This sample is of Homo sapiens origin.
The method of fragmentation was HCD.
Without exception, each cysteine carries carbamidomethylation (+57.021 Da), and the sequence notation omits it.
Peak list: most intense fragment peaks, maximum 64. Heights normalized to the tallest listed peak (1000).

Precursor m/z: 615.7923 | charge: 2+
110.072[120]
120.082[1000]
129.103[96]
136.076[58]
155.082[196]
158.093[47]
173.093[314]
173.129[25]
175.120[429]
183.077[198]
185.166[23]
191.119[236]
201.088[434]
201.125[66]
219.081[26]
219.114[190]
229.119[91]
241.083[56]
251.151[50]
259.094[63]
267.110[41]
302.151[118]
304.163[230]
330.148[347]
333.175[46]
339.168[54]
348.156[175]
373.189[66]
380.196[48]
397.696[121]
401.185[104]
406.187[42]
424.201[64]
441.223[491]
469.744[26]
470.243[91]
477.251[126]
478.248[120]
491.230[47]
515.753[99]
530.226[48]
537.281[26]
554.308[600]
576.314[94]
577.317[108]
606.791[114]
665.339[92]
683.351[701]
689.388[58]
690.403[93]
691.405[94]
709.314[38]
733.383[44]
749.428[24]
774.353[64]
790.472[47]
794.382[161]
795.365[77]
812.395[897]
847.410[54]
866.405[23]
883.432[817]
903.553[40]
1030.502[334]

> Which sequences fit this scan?
EAFAEELHER [confident, 99%]

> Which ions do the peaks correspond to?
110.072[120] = imm H
120.082[1000] = imm F
129.103[96] = ?
136.076[58] = ?
155.082[196] = ?
158.093[47] = y1-NH3+
173.093[314] = a2+
173.129[25] = ?
175.120[429] = y1+
183.077[198] = b2-H2O+
185.166[23] = ?
191.119[236] = int(AF-CO)
201.088[434] = b2+
201.125[66] = ?
219.081[26] = ?
219.114[190] = int(AF)
229.119[91] = ?
241.083[56] = int(EE-H2O)
251.151[50] = int(LH)
259.094[63] = int(EE)
267.110[41] = int(HE)
302.151[118] = ?
304.163[230] = y2+
330.148[347] = b3-H2O+
333.175[46] = y5-H2O++
339.168[54] = ?
348.156[175] = b3+
373.189[66] = ?
380.196[48] = int(ELH)
397.696[121] = y6-H2O++
401.185[104] = b4-H2O+
406.187[42] = ?
424.201[64] = y3-NH3+
441.223[491] = y3+
469.744[26] = ?
470.243[91] = ?
477.251[126] = ?
478.248[120] = ?
491.230[47] = ?
515.753[99] = y8++
530.226[48] = b5-H2O+
537.281[26] = y4-NH3+
554.308[600] = y4+
576.314[94] = ?
577.317[108] = ?
606.791[114] = prec-H2O++
665.339[92] = y5-H2O+
683.351[701] = y5+
689.388[58] = ?
690.403[93] = ?
691.405[94] = ?
709.314[38] = ?
733.383[44] = ?
749.428[24] = ?
774.353[64] = ?
790.472[47] = ?
794.382[161] = y6-H2O+
795.365[77] = y6-NH3+
812.395[897] = y6+
847.410[54] = ?
866.405[23] = y7-NH3+
883.432[817] = y7+
903.553[40] = ?
1030.502[334] = y8+

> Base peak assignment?
The peak at m/z 120.082 belongs to imm F, i.e. the immonium ion of phenylalanine.